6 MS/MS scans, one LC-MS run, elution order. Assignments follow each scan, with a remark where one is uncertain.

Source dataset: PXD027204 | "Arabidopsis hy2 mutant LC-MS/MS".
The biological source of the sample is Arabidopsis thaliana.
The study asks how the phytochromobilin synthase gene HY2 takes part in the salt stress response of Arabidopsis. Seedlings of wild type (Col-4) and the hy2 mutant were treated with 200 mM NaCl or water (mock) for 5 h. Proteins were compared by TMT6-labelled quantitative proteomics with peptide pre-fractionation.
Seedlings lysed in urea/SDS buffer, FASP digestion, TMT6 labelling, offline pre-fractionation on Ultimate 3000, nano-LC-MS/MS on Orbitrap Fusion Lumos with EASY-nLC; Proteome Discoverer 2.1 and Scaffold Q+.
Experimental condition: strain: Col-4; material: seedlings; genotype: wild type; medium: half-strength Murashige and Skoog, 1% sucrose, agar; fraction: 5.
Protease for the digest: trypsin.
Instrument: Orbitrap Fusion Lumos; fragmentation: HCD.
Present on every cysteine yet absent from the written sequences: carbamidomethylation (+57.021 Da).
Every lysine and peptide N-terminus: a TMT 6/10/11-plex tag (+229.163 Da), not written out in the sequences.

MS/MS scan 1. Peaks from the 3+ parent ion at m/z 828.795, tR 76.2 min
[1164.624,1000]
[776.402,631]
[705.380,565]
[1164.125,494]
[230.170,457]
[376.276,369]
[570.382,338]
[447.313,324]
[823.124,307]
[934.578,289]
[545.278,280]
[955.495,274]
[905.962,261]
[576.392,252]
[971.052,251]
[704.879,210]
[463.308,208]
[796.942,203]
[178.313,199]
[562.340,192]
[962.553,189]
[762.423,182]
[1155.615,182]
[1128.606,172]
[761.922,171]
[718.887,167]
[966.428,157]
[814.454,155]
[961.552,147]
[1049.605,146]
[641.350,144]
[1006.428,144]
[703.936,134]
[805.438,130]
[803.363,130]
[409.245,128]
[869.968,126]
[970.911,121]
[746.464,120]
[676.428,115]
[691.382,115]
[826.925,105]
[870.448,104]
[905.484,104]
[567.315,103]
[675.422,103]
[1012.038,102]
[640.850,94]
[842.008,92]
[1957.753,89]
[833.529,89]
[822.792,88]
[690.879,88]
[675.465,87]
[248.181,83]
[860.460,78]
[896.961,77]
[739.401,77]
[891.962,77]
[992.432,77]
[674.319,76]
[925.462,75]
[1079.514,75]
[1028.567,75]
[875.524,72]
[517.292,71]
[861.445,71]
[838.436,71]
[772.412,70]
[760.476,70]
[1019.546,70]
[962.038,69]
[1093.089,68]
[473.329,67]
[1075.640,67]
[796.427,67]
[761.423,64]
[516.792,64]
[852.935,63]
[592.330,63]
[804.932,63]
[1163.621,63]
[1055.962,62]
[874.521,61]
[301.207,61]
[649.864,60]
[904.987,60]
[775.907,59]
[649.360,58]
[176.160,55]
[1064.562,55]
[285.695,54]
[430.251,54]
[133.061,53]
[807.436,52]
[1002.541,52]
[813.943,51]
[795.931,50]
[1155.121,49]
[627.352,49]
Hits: {"DKDSQTFQ[+0.9840]LSQALDAK at M+1": 0.40, "DKDSQTFQLSQALDAK at M+2": 0.35, "DKDSQTFQLSQ[+0.9840]ALDAK at M+1": 0.10}
The 1 Da shift has two readings: isotope or deamidation.
Fragment ions for the first candidate: 705.38 -> b8(2+) | 230.17 -> tag ion | 376.28 -> y1 | 447.31 -> y2 | 823.12 -> parent-17(3+) iso1 | 562.34 -> y3 | 962.55 -> y7 iso1 | 762.42 -> b9(2+) iso1 | 761.92 -> b9(2+) | 961.55 -> y7 | 641.35 -> b7(2+) iso1 | 805.44 -> b10(2+) | 409.25 -> b3(2+) | 746.46 -> y5 | 676.43 -> y4 iso1 | 905.48 -> b12(2+) iso1 | 567.32 -> b6(2+) | 675.42 -> y4 | 640.85 -> b7(2+) | 822.79 -> parent-17(3+) | 860.46 -> b11-18(2+) | 875.52 -> y6 iso1 | 517.29 -> b5(2+) iso1 | 796.43 -> b10-18(2+) | 516.79 -> b5(2+) | 874.52 -> y6 | 904.99 -> b12(2+)

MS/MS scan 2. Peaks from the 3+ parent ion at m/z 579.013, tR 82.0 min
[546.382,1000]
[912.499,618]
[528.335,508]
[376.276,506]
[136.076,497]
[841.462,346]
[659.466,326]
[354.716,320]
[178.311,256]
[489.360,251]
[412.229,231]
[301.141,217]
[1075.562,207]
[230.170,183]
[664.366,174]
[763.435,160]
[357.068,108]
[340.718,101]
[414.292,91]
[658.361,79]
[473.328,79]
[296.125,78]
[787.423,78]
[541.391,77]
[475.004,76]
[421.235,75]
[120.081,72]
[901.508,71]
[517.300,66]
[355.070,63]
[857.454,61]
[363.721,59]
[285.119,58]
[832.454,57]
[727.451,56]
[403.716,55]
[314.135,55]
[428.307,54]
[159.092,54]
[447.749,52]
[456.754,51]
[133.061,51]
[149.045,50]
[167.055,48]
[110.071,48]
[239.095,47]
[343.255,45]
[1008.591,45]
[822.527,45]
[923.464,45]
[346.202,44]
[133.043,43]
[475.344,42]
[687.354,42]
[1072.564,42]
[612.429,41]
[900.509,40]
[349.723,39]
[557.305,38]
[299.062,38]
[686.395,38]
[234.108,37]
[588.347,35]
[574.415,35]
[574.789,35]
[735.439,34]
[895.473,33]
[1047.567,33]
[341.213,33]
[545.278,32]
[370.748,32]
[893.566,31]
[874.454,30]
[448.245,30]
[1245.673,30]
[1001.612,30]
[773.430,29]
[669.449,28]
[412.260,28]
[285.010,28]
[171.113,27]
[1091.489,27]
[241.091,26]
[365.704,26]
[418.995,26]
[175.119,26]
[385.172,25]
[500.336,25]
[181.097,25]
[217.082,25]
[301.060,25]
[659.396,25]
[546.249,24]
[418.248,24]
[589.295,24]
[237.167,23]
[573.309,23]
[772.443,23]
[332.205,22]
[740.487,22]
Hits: {"LANPTDAYLGIK at M+1": 0.99}
Share of listed intensity explained: 53%
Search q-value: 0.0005
Fragment ions: 546.38 -> y3 | 912.50 -> b7 | 528.34 -> b3 | 376.28 -> y1 | 136.08 -> Imm-Y | 841.46 -> b6 | 659.47 -> y4 | 489.36 -> y2 | 1075.56 -> b8 | 230.17 -> tag ion | 414.29 -> b2 | 296.13 -> internal-PTD-18 | 314.14 -> internal-PTD | 343.26 -> b1 | 1008.59 -> y7 | 822.53 -> y5 | 895.47 -> b7-17 | 1047.57 -> a8 | 893.57 -> y6 | 1245.67 -> b10 | 171.11 -> internal-LG | 385.17 -> internal-PTDA | 500.34 -> a3 | 217.08 -> internal-TD

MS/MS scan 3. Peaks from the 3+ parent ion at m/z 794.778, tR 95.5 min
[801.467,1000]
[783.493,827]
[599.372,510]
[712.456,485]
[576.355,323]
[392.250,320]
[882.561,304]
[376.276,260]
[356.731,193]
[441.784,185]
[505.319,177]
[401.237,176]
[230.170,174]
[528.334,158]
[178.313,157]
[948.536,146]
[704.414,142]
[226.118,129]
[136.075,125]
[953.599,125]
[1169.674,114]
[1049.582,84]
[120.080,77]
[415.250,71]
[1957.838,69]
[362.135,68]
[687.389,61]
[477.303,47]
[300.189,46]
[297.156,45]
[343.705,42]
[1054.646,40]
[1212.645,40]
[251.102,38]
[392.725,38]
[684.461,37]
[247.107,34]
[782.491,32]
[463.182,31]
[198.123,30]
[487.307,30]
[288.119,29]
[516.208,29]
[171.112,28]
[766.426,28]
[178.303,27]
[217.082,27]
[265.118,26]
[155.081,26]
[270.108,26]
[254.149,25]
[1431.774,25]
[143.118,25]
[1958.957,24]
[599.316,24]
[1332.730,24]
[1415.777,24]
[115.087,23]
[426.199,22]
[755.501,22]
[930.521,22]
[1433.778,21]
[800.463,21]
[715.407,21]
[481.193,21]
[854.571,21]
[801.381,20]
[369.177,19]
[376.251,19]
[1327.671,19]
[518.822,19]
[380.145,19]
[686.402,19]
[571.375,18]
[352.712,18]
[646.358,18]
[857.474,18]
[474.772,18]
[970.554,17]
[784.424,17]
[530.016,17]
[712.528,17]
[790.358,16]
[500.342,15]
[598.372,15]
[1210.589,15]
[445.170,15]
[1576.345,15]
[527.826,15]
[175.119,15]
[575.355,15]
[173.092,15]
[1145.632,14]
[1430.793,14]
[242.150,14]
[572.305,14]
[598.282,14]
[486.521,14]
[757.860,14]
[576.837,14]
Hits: {"NALAIAVATDYTFPQAEK at M+1": 0.99}
Share of listed intensity explained: 78%
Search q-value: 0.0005
Fragment ions: 801.47 -> y5 | 783.49 -> b6 | 599.37 -> b4 | 712.46 -> b5 | 576.36 -> y3 | 882.56 -> b7 | 376.28 -> y1 | 505.32 -> y2 | 401.24 -> y5(2+) | 230.17 -> tag ion | 528.33 -> b3 | 948.54 -> y6 | 704.41 -> y4 | 226.12 -> internal-PQ | 136.08 -> Imm-Y | 953.60 -> b8 | 1169.67 -> b10 | 1049.58 -> y7 | 120.08 -> Imm-F | 415.25 -> b2 | 362.14 -> internal-TDY-18 | 687.39 -> y4-17 | 297.16 -> internal-PQA | 343.71 -> y4-18(2+) | 1054.65 -> b9 | 1212.65 -> y8 | 392.73 -> y5-17(2+) | 684.46 -> a5 | 247.11 -> internal-YT-18 | 198.12 -> internal-PQ-28 | 487.31 -> y2-18 | 288.12 -> internal-ATD | 171.11 -> internal-AV | 217.08 -> internal-TD | 265.12 -> internal-YT | 155.08 -> internal-AT-18 | 270.11 -> internal-ATD-18 | 143.12 -> internal-AV-28 | 1332.73 -> b11 | 1415.78 -> b12-18 | 426.20 -> internal-PQAE | 755.50 -> a6 | 930.52 -> y6-18 | 1433.78 -> b12 | 481.19 -> internal-TDYT | 854.57 -> a7 | 1327.67 -> y9 | 380.15 -> internal-TDY | 686.40 -> y4-18 | 571.38 -> a4 | 352.71 -> y4(2+) | 474.77 -> y6(2+) | 500.34 -> a3 | 173.09 -> internal-AT | 242.15 -> internal-AVA

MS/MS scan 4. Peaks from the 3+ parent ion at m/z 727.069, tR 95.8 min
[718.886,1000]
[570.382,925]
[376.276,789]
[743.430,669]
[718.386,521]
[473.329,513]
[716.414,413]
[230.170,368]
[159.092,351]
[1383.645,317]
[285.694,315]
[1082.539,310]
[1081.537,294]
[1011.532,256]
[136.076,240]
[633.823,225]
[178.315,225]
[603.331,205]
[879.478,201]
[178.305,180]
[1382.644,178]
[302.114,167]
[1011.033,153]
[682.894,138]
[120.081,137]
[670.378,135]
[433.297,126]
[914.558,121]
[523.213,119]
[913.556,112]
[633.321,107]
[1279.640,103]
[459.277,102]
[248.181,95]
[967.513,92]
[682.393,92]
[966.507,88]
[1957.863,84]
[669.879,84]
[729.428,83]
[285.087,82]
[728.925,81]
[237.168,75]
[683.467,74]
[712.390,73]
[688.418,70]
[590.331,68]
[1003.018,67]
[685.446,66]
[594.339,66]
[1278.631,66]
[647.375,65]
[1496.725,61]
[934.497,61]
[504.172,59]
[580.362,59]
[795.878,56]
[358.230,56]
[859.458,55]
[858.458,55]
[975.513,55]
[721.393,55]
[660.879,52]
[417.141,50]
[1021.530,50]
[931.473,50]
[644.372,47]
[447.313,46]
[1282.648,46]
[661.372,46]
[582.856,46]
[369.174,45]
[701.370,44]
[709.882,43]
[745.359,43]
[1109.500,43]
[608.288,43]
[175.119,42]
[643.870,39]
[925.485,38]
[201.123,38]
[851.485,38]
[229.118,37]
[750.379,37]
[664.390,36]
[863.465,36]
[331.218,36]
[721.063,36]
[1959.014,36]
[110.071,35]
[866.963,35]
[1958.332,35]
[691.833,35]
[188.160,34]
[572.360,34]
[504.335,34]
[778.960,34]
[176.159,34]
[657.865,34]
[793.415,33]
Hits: {"QTGSLYSDWDLLPPK at M+1": 0.99}
Share of listed intensity explained: 46%
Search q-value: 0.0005
Fragment ions: 570.38 -> y3 | 376.28 -> y1 | 473.33 -> y2 | 716.41 -> b5 | 230.17 -> tag ion | 159.09 -> Imm-W | 1383.65 -> b10 iso1 | 285.69 -> y3(2+) | 1082.54 -> b8 iso1 | 1081.54 -> b8 | 136.08 -> Imm-Y | 603.33 -> b4 | 879.48 -> b6 | 1382.64 -> b10 | 459.28 -> b2 | 967.51 -> b7 iso1 | 966.51 -> b7 | 237.17 -> y2(2+) | 683.47 -> y4 | 688.42 -> a5 | 504.17 -> internal-SDWD | 358.23 -> b1 | 721.39 -> parent-17(3+) iso1 | 417.14 -> internal-DWD | 851.49 -> a6 | 721.06 -> parent-17(3+)

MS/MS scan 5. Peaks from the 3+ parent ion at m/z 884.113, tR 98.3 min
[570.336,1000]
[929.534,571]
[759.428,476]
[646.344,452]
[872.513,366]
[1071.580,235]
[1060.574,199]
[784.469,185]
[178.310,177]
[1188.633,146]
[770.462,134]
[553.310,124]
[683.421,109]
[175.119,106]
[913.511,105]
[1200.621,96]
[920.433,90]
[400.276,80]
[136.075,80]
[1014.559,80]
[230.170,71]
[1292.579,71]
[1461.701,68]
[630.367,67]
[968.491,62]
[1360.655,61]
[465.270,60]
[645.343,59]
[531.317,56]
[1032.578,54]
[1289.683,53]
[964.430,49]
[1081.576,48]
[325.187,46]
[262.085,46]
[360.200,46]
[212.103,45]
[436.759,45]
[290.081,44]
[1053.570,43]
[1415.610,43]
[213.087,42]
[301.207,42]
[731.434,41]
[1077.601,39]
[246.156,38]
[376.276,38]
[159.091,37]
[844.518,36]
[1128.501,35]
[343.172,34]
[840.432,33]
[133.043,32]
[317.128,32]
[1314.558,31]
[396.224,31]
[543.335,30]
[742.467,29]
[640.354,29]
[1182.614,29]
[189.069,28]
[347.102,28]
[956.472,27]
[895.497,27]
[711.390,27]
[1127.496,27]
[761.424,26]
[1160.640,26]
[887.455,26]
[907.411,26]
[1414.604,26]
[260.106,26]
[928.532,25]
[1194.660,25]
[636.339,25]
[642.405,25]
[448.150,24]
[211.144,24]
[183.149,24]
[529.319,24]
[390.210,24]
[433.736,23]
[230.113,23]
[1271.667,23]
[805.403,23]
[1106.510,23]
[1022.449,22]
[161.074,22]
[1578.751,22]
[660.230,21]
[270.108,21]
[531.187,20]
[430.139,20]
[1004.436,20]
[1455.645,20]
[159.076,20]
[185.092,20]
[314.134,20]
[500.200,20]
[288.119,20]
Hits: {"AVMDLLGMQTCEGTETIPLNAR at M+1": 0.99}
Share of listed intensity explained: 75%
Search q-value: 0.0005
Fragment ions: 570.34 -> y5 | 929.53 -> b7 | 759.43 -> b5 | 646.34 -> b4 | 872.51 -> b6 | 1071.58 -> y10 | 1060.57 -> b8 | 784.47 -> y7 | 1188.63 -> b9 | 553.31 -> y5-17 | 683.42 -> y6 | 175.12 -> y1 | 913.51 -> y8 | 1200.62 -> y11 | 400.28 -> b2 | 1014.56 -> y9 | 230.17 -> tag ion | 1461.70 -> y13 | 1360.66 -> y12 | 531.32 -> b3 | 1032.58 -> a8 | 1289.68 -> b10 | 325.19 -> internal-PLN | 262.09 -> internal-TC | 360.20 -> y3 | 212.10 -> internal-QT-18 | 290.08 -> internal-CE | 1053.57 -> y10-18 | 301.21 -> b1 | 731.43 -> a5 | 246.16 -> y2 | 844.52 -> a6 | 343.17 -> y3-17 | 133.04 -> Imm-C(cam) | 317.13 -> internal-GMQ | 396.22 -> internal-PLNA | 1182.61 -> y11-18 | 189.07 -> internal-GM | 347.10 -> internal-CEG | 895.50 -> y8-18 | 1160.64 -> a9 | 260.11 -> internal-MQ | 448.15 -> internal-TCEG | 211.14 -> internal-IP | 183.15 -> internal-IP-28 | 230.11 -> internal-QT | 1271.67 -> b10-18 | 161.07 -> internal-GM-28 | 1578.75 -> b12 | 270.11 -> internal-EGT-18 | 159.08 -> internal-GT | 288.12 -> internal-EGT

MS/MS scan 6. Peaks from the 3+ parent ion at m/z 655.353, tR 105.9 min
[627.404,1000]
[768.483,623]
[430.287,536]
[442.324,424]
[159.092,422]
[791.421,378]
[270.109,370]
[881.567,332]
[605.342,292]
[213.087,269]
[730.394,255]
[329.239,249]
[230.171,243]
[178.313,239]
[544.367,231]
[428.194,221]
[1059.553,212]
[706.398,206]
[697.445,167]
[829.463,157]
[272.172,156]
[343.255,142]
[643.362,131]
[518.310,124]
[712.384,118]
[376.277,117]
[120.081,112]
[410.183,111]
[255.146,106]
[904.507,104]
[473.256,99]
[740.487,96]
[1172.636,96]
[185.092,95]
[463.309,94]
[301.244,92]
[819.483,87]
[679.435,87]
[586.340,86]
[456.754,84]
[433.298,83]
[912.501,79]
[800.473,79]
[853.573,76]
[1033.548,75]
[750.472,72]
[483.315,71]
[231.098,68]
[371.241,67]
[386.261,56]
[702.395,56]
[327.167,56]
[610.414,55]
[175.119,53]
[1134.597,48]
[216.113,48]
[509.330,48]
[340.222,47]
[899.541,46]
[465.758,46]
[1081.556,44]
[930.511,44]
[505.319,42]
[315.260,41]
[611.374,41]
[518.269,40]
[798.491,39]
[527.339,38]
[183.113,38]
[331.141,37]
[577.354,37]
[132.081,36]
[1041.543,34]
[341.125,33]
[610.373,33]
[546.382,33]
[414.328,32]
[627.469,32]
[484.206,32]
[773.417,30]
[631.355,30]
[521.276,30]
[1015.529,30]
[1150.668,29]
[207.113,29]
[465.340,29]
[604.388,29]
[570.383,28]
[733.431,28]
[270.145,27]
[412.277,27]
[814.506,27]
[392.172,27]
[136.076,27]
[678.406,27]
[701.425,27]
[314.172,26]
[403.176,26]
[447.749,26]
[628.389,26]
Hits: {"QDIGSVTELWSFVPR at M+1": 0.90}
Share of listed intensity explained: 31%
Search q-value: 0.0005
Fragment ions: 159.09 -> Imm-W | 791.42 -> y6 | 605.34 -> y5 | 730.39 -> b5 | 230.17 -> tag ion | 1059.55 -> b8 | 829.46 -> b6 | 272.17 -> y2 | 643.36 -> b4 | 518.31 -> y4 | 712.38 -> b5-18 | 120.08 -> Imm-F | 255.15 -> y2-17 | 904.51 -> y7 | 473.26 -> b2 | 1172.64 -> b9 | 586.34 -> b3 | 912.50 -> b7-18 | 1033.55 -> y8 | 371.24 -> y3 | 702.40 -> a5 | 175.12 -> y1 | 1134.60 -> y9 | 930.51 -> b7 | 1041.54 -> b8-18 | 773.42 -> y6-18 | 1015.53 -> y8-18